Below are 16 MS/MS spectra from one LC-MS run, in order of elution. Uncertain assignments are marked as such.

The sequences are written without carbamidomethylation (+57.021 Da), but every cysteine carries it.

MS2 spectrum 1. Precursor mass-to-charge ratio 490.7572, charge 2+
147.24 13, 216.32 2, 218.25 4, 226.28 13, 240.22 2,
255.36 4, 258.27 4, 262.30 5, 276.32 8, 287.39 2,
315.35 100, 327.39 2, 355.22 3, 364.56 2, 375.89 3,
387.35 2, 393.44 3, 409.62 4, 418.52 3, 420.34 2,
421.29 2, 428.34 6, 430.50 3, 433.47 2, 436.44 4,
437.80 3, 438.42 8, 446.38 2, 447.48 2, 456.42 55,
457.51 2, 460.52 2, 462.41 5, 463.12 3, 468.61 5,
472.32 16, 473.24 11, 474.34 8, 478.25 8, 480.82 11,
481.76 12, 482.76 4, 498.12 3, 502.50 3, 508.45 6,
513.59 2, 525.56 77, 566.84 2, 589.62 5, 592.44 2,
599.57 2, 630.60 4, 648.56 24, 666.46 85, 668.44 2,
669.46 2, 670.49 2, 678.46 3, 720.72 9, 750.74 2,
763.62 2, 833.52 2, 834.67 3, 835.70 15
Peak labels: 147.24 y_1 +Q | 218.25 y_2 +A | 315.35 y_3 +P | 525.56 y_5 +PI | 456.42 b_4 | 666.46 b_6 +PI | 763.62 b_7 +P | 508.45 y_5-NH3 | 438.42 b_4-H2O | 648.56 b_6-H2O | 481.76 precursor-H2O(2+) | 457.51 b_4+i
Candidate sequences:
- ETPQPIPAQ, firm, 99%
Stretches of unproven order: E1-Q4, P5-I6

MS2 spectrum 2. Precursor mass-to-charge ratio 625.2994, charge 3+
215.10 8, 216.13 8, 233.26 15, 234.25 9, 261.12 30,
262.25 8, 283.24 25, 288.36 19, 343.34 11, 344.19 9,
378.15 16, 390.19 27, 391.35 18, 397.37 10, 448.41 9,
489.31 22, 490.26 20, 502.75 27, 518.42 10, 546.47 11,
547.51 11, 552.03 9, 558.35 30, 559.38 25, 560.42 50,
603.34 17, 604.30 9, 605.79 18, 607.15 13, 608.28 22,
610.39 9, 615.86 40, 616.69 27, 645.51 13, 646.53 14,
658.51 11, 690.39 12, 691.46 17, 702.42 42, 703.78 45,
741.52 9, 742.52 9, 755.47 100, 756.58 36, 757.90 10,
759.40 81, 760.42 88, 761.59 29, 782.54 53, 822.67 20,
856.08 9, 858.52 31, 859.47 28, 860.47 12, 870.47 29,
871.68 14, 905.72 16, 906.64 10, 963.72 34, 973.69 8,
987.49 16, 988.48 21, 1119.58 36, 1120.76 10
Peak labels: 397.37 y_3 +YSK | 658.51 y_5 +NF | 755.47 y_6 +P | 870.47 y_7 +D | 782.54 y_13(2+) | 448.41 b_3 +YFH | 502.75 b_8(2+) | 1119.58 b_9 +D | 560.42 b_9(2+) | 558.35 b_4-H2O | 759.40 b_6-NH3 | 283.24 a_2 | 756.58 y_6+i | 1120.76 b_9+i
Candidate sequences:
- YFHKAEEVDPNFYSK, firm, 99%
Stretches of unproven order: Y1-F2, K4-V8, N11-F12, Y13-K15

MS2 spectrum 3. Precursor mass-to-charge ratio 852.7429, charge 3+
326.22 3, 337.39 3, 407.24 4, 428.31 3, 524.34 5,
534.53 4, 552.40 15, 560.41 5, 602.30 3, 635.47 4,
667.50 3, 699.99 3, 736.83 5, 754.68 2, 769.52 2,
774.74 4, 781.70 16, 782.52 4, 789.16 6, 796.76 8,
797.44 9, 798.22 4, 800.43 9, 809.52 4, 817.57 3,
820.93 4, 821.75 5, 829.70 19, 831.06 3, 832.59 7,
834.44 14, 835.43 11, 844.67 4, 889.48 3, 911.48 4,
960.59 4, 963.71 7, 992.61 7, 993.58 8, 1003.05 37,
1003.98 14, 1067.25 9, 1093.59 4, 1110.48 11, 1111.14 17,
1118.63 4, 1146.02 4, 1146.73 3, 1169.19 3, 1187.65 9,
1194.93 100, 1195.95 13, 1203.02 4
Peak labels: 992.61 y_9 | 797.44 y_15(2+) | 1003.05 y_19(2+) | 1067.25 y_20(2+) +Q | 1110.48 y_21(2+) +S | 1194.93 y_23(2+) +PA | 337.39 b_4 | 552.40 b_6 +SQ | 963.71 b_10 | 832.59 b_17(2+)
Candidate sequences:
- APPASQPAQDGGRSEDVEVQFSAGR, good, 90%
Stretches of unproven order: A1-P2, P3-A4, P7-D10, G11-D16, E18-R25

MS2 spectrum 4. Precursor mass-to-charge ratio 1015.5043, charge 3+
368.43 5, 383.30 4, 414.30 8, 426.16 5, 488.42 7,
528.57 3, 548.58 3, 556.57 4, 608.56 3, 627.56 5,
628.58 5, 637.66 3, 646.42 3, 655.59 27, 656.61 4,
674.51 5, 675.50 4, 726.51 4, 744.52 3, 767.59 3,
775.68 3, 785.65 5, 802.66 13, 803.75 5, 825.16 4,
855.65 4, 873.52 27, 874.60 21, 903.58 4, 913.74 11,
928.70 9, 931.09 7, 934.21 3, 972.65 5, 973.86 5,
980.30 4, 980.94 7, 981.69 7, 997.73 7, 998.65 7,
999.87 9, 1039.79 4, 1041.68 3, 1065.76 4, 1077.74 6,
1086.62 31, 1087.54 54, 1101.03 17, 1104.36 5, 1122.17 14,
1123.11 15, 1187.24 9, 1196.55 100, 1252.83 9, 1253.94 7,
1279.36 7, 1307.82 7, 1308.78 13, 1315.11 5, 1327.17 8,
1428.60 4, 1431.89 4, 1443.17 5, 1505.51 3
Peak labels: 488.42 y_4 | 674.51 y_6 +GE | 903.58 y_8 +TK | 931.09 y_16(2+) | 980.94 y_17(2+) +V | 1086.62 y_19(2+) +PD | 414.30 b_5 | 655.59 b_7 +QI | 873.52 b_9 +FA | 1279.36 b_24(2+) | 855.65 b_9-H2O | 802.66 y_7 or b_8 | 1122.17 y_20(2+) or b_21(2+) | 656.61 b_7+i
Candidate sequences:
- GGAEVQIFAPDVPQMHVIDHTKGEPSER, good, 90%
Stretches of unproven order: G1-V5, Q6-I7, F8-A9, P10-D11, P13-H20, T21-K22, G23-E24, P25-R28

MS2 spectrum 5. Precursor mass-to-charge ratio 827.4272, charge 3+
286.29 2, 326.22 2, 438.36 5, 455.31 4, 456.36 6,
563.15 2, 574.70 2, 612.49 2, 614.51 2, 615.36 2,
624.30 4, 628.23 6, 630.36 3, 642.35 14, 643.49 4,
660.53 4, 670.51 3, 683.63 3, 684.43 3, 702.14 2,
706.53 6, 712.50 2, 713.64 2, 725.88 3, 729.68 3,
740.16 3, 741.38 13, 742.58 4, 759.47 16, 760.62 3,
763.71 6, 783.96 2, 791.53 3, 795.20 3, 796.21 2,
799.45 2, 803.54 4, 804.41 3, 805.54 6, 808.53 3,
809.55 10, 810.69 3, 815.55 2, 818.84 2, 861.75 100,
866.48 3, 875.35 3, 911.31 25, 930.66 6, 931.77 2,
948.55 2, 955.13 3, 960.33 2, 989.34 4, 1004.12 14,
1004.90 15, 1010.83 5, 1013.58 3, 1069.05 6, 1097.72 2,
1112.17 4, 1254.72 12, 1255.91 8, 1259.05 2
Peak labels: 706.53 y_12(2+) | 861.75 y_15(2+) +PVN | 911.31 y_16(2+) +V | 1004.12 y_17(2+) +W | 1112.17 y_19(2+) +SE | 759.47 b_7 | 642.35 b_6-H2O | 741.38 b_7-H2O | 643.49 b_6-H2O+i | 760.62 b_7+i
Candidate sequences:
- EGASEWVPVNPRPVMVTQQTVR, good, 90%
Stretches of unproven order: E1-A3, S4-E5, P8-N10, P11-R22

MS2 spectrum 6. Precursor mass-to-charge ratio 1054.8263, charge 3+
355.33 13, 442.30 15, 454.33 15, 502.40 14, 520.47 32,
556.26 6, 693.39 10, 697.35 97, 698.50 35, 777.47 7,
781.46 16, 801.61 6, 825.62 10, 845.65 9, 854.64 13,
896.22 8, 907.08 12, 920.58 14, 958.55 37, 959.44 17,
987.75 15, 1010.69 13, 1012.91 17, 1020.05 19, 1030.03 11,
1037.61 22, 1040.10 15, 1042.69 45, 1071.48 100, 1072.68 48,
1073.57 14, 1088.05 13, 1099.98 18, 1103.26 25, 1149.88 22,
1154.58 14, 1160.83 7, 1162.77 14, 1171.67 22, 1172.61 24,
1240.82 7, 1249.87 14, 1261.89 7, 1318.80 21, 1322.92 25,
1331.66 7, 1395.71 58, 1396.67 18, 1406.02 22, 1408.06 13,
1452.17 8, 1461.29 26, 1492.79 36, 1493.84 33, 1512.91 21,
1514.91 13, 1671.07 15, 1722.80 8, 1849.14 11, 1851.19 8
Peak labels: 697.35 y_6 | 825.62 y_7 +K | 1042.69 y_9 +CG | 1171.67 y_10 +E | 1318.80 y_11 +F | 1406.02 y_12 +S | 1492.79 y_13 +S | 1103.26 y_20(2+) | 1240.82 y_22(2+) +CD | 1461.29 y_25(2+) +YDY | 520.47 b_4 | 958.55 b_7 +YCD | 1071.48 b_8 +I | 1512.91 b_12 | 1671.07 b_14 +SA | 1395.71 b_24(2+) | 355.33 y_3-H2O | 454.33 y_4-H2O | 1037.61 y_19-H2O(2+) | 502.40 b_4-H2O | 987.75 b_17-H2O(2+) | 698.50 y_6+i | 959.44 b_7+i | 1072.68 b_8+i | 1493.84 y_13+i
Candidate sequences:
- KLYDYCDIPLCASASSFECGKPQVEPK, firm, 99%
Stretches of unproven order: K1-L2, Y3-D4, C6-D7, P9-A12, S13-A14, C19-G20, P22-V24, E25-K27

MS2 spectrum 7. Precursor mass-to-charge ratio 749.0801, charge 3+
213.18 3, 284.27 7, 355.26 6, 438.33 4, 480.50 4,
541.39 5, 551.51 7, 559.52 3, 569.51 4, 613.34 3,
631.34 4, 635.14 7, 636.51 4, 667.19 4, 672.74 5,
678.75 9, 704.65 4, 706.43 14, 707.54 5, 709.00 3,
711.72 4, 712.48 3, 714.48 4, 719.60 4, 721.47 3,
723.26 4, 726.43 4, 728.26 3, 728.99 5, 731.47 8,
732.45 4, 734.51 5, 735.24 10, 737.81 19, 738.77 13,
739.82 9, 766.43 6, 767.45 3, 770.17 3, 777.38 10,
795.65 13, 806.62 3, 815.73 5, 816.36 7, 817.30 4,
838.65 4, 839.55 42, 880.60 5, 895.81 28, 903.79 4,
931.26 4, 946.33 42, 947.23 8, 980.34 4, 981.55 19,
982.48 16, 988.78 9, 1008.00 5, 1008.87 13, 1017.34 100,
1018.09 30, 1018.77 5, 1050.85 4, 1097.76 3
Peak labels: 731.47 y_6 | 988.78 y_8 +KE | 737.81 y_12(2+) | 795.65 y_13(2+) +D | 895.81 y_15(2+) +LS | 946.33 y_16(2+) +T | 981.55 y_17(2+) +A | 1017.34 y_18(2+) +A | 678.75 y_18(3+) | 213.18 b_2 +IV | 284.27 b_3 +A | 355.26 b_4 +A | 569.51 b_6 +TL | 714.48 y_6-NH3 | 438.33 b_5-H2O | 732.45 y_6+i
Candidate sequences:
- IVAATLSDPELFKEWKGNVK, good, 90%
Stretches of unproven order: I1-V2, P9-F12, K13-E14, W15-K20

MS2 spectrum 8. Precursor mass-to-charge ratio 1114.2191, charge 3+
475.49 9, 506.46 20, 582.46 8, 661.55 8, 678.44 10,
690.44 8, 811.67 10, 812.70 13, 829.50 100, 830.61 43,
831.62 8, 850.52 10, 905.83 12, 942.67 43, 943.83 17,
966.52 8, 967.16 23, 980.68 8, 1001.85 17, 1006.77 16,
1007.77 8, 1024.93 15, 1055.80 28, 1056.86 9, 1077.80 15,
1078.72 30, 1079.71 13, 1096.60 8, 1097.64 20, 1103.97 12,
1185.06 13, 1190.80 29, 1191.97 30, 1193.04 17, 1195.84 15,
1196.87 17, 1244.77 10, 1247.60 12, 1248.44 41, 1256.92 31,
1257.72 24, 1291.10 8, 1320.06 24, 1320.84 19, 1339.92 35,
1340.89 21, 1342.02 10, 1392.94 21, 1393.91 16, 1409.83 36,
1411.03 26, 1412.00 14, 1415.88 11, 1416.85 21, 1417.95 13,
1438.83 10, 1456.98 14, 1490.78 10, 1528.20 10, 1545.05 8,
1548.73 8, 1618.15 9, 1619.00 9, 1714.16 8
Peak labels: 475.49 y_4 | 829.50 y_8 | 942.67 y_9 +L | 1055.80 y_10 +L | 1339.92 y_12 +FH | 966.52 y_17(2+) | 1096.60 b_11 | 1409.83 b_14 +VVD | 1001.85 b_19(2+) | 1256.92 b_23(2+) | 811.67 y_8-H2O | 830.61 y_8+i | 943.83 y_9+i | 1056.86 y_10+i | 1340.89 y_12+i
Candidate sequences:
- CQGGNNAGHTVVVDGKEYDFHLLPSGIINTK, good, 90%
Stretches of unproven order: C1-V11, V12-D14, G15-D19, F20-H21, P24-I27, I28-K31

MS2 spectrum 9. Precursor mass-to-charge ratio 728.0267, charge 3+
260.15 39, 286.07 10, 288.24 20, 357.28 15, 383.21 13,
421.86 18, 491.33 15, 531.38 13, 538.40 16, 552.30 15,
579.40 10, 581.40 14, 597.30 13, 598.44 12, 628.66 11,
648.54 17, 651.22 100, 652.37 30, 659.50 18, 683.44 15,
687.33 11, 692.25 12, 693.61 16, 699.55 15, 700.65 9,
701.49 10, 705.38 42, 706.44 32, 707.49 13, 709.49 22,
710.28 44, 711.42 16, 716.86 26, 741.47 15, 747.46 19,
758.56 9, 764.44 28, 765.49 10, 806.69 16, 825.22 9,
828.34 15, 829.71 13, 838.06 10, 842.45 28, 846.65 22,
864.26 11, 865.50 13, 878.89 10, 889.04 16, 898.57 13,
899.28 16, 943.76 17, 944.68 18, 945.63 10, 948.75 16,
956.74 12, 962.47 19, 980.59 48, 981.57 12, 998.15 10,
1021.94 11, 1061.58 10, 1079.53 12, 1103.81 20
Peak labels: 491.33 y_4 | 651.22 y_5 +C | 764.44 y_6 +L | 865.50 y_7 +T | 980.59 y_8 +D | 1079.53 y_9 +V | 357.28 b_3 +VKE | 648.54 b_5 +YQ | 747.46 b_6 +V | 1103.81 b_9 +ENI | 552.30 b_9(2+) | 659.50 b_11(2+) +VD | 710.28 b_12(2+) +T | 846.65 b_14(2+) +LC | 288.24 y_2-H2O | 962.47 y_8-H2O or a_8 | 652.37 y_5+i | 765.49 y_6+i | 981.57 y_8+i
Candidate sequences:
- VKEYQVENIVDTLCANMR, firm, 99%
Stretches of unproven order: V1-E3, Y4-Q5, E7-I9, A15-R18

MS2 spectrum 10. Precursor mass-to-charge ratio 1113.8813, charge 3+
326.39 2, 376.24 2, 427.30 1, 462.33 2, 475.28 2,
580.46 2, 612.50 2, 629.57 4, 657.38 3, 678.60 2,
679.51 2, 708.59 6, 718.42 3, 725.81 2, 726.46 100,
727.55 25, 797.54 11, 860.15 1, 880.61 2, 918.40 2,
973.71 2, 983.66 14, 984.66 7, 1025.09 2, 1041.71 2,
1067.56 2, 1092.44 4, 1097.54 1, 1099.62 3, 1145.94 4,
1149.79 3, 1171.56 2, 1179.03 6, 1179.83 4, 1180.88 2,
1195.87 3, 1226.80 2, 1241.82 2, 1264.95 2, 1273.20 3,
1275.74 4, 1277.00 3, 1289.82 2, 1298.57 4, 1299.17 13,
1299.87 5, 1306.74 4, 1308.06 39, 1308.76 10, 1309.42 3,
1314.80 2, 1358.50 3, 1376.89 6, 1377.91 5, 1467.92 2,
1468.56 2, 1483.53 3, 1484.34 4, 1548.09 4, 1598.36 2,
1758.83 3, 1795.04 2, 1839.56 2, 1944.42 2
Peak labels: 376.24 y_3 +TQK | 629.57 y_6 +PGV | 726.46 y_7 +P | 797.54 y_8 +A | 983.66 y_9 +W | 1275.74 y_11 +YE | 1376.89 y_12 +T | 1226.80 y_22(2+) | 1289.82 b_12 | 1308.06 b_23(2+) | 708.59 y_7-H2O | 727.55 y_7+i | 984.66 y_9+i | 1377.91 y_12+i
Candidate sequences:
- MIM[+15.9949]TNPIATGKDPTFDTITYEWAPPGVTQK, fair, 65%
- M[+15.9949]IMTNPIATGKDPTFDTITYEWAPPGVTQK, speculative, 25%

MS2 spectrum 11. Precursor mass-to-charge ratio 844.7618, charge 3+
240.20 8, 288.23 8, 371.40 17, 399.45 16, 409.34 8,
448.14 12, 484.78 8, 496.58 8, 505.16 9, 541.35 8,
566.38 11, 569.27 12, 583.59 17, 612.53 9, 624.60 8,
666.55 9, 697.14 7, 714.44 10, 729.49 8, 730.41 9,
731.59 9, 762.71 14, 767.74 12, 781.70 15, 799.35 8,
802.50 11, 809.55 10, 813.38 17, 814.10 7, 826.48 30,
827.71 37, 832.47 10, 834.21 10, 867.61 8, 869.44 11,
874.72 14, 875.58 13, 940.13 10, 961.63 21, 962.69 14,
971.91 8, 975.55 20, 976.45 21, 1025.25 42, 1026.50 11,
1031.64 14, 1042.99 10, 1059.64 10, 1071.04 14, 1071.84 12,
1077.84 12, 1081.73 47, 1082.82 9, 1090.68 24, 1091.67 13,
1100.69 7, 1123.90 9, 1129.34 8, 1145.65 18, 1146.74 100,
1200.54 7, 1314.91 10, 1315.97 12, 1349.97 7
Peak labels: 612.53 y_5 | 961.63 y_8 +GYE | 1090.68 y_9 +E | 666.55 y_11(2+) +LK | 781.70 y_13(2+) +VM | 940.13 y_16(2+) +DSD | 975.55 y_17(2+) +A | 1025.25 y_18(2+) +V | 1081.73 y_19(2+) +I | 371.40 b_3 +LKE | 583.59 b_5 +IV | 1314.91 b_12 | 962.69 y_8+i
Candidate sequences:
- LKEIVADSDVMLKEGYENFFGK, firm, 99%
Stretches of unproven order: L1-E3, D7-D9, V10-M11, G15-E17, N18-K22

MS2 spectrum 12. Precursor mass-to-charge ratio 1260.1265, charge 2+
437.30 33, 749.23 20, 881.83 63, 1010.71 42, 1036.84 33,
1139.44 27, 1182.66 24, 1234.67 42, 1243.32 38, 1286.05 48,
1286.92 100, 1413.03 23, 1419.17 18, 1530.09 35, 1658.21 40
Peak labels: 437.30 y_3 +FDR | 881.83 y_7 | 1010.71 y_8 +E | 1286.05 y_10 +FK | 1530.09 y_12 +ED | 1658.21 y_13 +Q | 1139.44 y_18(2+) | 1234.67 b_10
Candidate sequences:
- IEFSKEQQEDFKEAFLLFDR, good, 90%
Stretches of unproven order: I1-E2, F3-Q7, E9-D10, F11-K12, A14-L17, F18-R20

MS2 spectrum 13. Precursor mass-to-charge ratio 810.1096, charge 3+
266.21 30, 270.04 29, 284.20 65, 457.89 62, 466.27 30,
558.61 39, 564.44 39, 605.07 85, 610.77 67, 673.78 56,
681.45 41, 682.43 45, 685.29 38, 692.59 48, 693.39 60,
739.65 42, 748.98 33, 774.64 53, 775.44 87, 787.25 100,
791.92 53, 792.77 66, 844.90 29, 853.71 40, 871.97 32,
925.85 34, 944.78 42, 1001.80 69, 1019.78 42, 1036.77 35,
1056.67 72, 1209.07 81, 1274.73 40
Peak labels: 605.07 y_12(2+) | 739.65 y_15(2+) +LGV | 1001.80 y_21(2+) | 610.77 b_13(2+) | 1056.67 b_22(2+) | 791.92 b_17-H2O(2+)
Candidate sequences:
- [-17.0265]-QFPAPPASATLGVPVSPLPATEGLK, good, 90%
Stretches of unproven order: Q1-A4, P5-T10, L11-V13, P14-E22, G23-K25

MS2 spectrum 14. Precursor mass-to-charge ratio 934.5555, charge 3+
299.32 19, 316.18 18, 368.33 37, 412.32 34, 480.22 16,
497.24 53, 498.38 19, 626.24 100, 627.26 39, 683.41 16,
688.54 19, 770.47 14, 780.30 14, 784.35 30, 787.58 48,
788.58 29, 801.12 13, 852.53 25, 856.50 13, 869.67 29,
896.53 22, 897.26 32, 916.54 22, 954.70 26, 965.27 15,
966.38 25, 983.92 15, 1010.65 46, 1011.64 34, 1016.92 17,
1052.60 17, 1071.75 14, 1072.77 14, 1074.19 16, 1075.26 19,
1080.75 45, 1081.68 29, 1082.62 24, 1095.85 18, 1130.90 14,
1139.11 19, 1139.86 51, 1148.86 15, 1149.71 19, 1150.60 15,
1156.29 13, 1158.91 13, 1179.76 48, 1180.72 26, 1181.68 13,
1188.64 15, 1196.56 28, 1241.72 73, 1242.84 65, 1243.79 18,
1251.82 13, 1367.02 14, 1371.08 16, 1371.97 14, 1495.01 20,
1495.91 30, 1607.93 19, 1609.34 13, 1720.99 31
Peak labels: 770.47 y_7 | 896.53 y_16(2+) | 1075.26 y_19(2+) +EID | 1139.11 y_20(2+) +K | 299.32 b_3 +LAN | 412.32 b_4 +I | 966.38 b_17(2+) | 1016.92 b_18(2+) +T | 1010.65 b_9 or y_18(2+)
Candidate sequences:
- LANILKEIDILPDRLVNTPSVQLVK, good, 90%
Stretches of unproven order: L1-N3, E7-D9, I10-N17, P19-K25

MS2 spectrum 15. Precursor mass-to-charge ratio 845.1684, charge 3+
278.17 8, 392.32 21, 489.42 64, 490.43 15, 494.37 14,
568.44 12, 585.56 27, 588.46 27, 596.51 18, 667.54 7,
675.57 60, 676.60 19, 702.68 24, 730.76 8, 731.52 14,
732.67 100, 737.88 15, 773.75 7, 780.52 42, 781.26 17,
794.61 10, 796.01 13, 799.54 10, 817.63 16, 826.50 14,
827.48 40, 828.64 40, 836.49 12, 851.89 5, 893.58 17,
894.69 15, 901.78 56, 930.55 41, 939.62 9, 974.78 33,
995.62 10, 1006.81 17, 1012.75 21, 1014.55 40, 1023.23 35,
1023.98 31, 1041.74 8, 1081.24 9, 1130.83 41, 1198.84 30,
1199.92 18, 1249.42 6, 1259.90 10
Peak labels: 489.42 y_3 +WQR | 588.46 y_4 +V | 675.57 y_5 +S | 732.67 y_6 +G | 974.78 y_8 +EL | 1130.83 y_10 +GV | 794.61 b_7 | 1006.81 b_9 +VI | 596.51 b_12(2+) +GAG | 702.68 b_14(2+) +VI | 780.52 b_16(2+) +GV | 901.78 b_18(2+) +EL | 930.55 b_19(2+) +G | 1023.23 b_21(2+) +SV | 1014.55 b_21-H2O(2+) | 667.54 a_6 | 490.43 y_3+i | 676.60 y_5+i
Candidate sequences:
- KVPEKLVVIGAGVIGVELGSVWQR, good, 90%
Stretches of unproven order: K1-V7, V8-I9, G10-G12, V13-I14, G15-V16, E17-L18, W22-R24

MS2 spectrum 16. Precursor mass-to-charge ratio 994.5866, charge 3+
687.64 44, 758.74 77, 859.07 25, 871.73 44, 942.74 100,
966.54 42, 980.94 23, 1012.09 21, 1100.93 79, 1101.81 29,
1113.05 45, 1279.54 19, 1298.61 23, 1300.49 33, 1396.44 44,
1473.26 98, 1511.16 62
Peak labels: 687.64 y_7 | 758.74 y_8 +A | 871.73 y_9 +L | 942.74 y_10 +A | 1100.93 y_12 +SA | 1511.16 y_16 | 1113.05 b_21(2+) | 1101.81 y_12+i
Candidate sequences:
- LALKNQDKNIVFSPLSISAALALVSLGAK, good, 90%
Stretches of unproven order: L1-S13, P14-I17, S18-A19, L23-K29

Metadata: Derived from Mus musculus. The digesting enzyme was trypsin. Acquisition instrument: LTQ Orbitrap Elite. Fragment tolerance: 0.5 m/z.